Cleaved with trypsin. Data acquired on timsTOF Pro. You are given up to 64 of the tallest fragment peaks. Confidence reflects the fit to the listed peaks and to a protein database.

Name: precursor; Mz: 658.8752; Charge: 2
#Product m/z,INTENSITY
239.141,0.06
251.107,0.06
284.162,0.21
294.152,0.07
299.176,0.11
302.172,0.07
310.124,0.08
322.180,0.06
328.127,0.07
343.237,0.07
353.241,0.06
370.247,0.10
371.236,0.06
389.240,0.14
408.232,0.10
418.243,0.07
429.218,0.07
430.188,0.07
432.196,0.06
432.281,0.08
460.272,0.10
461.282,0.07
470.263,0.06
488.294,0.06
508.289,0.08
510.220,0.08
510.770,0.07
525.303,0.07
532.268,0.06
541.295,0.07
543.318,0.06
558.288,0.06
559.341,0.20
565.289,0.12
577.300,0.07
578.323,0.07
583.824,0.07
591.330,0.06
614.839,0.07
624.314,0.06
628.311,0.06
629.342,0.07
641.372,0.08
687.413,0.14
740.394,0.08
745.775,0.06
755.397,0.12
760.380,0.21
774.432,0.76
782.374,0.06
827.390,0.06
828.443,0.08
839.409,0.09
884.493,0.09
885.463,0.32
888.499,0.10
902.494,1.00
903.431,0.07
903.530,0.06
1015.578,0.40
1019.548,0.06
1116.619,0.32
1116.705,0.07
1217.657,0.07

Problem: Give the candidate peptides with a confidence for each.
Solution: VTTLQSQVAELK - 0.99

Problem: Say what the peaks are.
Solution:
b3-H2O 284.16
b3 302.17
y3-H2O 371.24
y3 389.24
y4 460.27
y9++ 508.29
b5-H2O 525.30
b5 543.32
y5 559.34
y6 687.41
b7-H2O 740.39
y7 774.43
y8-H2O 884.49
y8-NH3 885.46
y8 902.49
y9 1015.58
y10 1116.62
y11 1217.66

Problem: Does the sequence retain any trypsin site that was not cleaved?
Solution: Zero.

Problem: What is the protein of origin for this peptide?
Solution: C1q domain-containing protein (LOC110486122, A0A8C7QHW6, Oncorhynchus mykiss), residues 375 to 386; the same sequence is also encoded elsewhere (other genes: 2).

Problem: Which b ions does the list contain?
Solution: b3 and b5.